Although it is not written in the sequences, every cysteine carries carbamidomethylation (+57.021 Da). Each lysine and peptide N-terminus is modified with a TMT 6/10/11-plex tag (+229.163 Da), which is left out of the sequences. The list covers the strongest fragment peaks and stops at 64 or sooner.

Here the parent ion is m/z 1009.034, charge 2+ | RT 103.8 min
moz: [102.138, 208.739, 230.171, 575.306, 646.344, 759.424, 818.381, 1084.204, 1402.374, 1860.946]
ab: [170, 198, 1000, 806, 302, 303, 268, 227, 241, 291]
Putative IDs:
1. VMDAVIGDIDGYYK | 60%
2. none of these | 40%
Measured neutral mass: 2016.053 Da
Assigned peaks: intact tag at 230.171, b3 at 575.306, y4 at 759.424, b4 at 646.344

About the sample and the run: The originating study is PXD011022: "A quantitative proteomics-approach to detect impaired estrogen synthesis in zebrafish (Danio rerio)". Sample origin: Danio rerio. Experimental condition: material: liver; time: 21 days exposure. For digestion, trypsin was used. Spectra were acquired on Q Exactive.